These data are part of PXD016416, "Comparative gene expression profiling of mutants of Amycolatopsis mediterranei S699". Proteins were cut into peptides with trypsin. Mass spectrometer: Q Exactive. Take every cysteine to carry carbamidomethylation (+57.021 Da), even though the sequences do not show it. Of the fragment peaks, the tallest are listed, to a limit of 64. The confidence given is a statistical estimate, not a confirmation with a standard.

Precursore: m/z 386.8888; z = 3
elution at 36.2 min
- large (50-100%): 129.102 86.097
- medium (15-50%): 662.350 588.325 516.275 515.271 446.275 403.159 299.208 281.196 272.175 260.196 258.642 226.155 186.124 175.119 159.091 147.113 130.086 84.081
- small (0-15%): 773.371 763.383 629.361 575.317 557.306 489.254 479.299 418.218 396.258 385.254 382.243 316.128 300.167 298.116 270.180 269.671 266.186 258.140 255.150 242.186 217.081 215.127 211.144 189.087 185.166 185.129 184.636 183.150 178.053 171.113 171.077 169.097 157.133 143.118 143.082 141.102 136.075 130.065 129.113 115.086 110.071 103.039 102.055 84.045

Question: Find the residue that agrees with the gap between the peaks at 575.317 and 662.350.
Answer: A gap of 87.033 fits serine (S), residue mass 87.032.

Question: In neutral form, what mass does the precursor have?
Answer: Using (m/z − 1.00728) × 3, the mass is 1157.645 Da.

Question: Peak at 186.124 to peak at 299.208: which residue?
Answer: The gap comes to 113.084. The residue that fits is leucine or isoleucine (L/I), residue mass 113.084.

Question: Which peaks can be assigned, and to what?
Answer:
ion	m/z
E-H2O immonium	84.045
K-NH3 immonium	84.081
L/I immonium	86.097
E immonium	102.055
y1-H2O	129.102
y1-NH3	130.086
b3-H2O++	141.102
y1	147.113
W immonium	159.091
b2-NH3	169.097
int. TS-H2O	171.077
int. LP-CO	183.150
b2	186.124
int. TS	189.087
int. LP	211.144
y3-NH3++	215.127
int. SE	217.081
y2-H2O	242.186
y2	260.196
int. WI-CO	272.175
b3-H2O	281.196
int. EW-H2O	298.116
b3	299.208
int. WI	300.167
int. EW	316.128
b4	396.258
int. SEW	403.159
y3	446.275
b5-H2O	479.299
y4-H2O	557.306
y4	575.317
y5	662.350

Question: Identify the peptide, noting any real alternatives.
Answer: GKLPTSEWIK (0.99)

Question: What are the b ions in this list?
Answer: b2, b3 and b4.